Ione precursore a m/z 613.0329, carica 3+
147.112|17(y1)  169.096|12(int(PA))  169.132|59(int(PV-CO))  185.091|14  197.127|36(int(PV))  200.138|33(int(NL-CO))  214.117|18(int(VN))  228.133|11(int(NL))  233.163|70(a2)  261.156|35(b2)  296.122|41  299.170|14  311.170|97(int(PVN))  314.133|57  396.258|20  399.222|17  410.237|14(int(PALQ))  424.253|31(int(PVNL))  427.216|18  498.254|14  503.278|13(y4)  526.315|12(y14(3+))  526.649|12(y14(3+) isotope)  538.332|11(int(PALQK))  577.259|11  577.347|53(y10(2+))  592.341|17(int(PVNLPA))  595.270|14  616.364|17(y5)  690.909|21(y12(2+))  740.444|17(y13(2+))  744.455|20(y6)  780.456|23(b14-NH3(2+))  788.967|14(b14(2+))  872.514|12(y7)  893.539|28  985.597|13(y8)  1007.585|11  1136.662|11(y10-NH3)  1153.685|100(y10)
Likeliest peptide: IFPVNLPALQKIEINK
ID confidence: 99%
Mods: none; Formula: C87H145N21O22; Calculated monoisotopic mass: 1836.0873 Da; Precursor error: -5.7 ppm; Cleavages seen: 11 of 15; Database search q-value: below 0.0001; Protein's organism: Flavobacterium johnsoniae

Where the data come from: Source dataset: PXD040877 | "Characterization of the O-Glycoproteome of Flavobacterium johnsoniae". The sample analysed here came from Flavobacterium johnsoniae UW101. Sample details: strain: UW101; material: soluble fraction; extract: SDS-PAGE gel bands, trypsin digest. The digestion used trypsin. Instrument for these spectra: Orbitrap Fusion Lumos.